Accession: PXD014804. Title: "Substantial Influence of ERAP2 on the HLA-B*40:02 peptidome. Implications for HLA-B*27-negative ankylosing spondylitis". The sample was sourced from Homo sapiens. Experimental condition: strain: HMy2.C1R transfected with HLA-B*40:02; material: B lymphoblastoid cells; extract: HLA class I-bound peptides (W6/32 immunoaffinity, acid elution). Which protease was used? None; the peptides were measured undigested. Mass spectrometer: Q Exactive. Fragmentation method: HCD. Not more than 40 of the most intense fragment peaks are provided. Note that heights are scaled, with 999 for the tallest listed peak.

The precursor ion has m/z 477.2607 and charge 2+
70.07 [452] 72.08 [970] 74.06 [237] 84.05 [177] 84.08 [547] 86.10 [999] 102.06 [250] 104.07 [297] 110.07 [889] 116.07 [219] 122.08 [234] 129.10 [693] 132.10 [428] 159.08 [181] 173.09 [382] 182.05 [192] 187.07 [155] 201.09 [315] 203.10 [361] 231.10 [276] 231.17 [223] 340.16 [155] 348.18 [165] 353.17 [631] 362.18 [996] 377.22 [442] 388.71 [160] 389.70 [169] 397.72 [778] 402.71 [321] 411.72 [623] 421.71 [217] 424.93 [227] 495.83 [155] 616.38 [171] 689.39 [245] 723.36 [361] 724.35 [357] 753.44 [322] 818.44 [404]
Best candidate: AEHRQTVL
Match probability: 0.95
Elemental formula: C40H68N14O13; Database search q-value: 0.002; Neutral mass: 952.507 Da; Order not shown by the fragments: A1-E2, R4-T6
Peak labels:
mz,ion
72.08,imm V
74.06,imm T
84.05,imm E-H2O
86.10,imm L/I
102.06,imm E
110.07,imm H
132.10,y1
173.09,a2
201.09,b2
231.17,y2
353.17,b6-H2O²⁺
362.18,b6²⁺
377.22,y6²⁺
402.71,b7-H2O²⁺
411.72,b7²⁺
616.38,y5
723.36,b6
753.44,y6